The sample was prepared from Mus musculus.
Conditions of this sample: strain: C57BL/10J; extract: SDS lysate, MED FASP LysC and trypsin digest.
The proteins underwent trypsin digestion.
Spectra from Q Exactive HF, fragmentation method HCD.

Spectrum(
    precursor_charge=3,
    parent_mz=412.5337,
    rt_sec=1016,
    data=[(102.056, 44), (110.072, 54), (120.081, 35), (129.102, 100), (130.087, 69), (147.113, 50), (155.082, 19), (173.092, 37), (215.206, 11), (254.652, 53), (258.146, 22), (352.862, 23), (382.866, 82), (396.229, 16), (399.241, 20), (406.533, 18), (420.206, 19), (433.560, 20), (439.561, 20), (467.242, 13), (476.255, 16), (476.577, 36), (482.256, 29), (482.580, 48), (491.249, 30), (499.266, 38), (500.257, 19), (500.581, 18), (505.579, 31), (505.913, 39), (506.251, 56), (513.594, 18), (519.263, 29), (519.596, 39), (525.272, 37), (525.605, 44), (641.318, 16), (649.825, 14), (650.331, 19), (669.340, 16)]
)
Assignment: LREHSESFCK, fairly confident
Modified residues: none; Chemical formula: C52H82N16O17S; Calculated mass: 1234.5765 Da; Mass error: +2.3 ppm; Matched intensity: 33%; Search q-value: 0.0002; From protein: Serine/threonine-protein kinase MRCK beta (Cdc42bpb, Q7TT50); Position in protein: 646-655; Protein's organism: Mus musculus; Measured neutral mass: 1234.579 Da
Fragment ions: 102.056: imm. E | 110.072: imm. H | 120.081: imm. F | 129.102: y1-H2O | 130.087: y1-NH3 | 147.113: y1 | 399.241: b3 | 406.533: prec-H2O+++ | 420.206: b7++ | 519.263: b4-NH3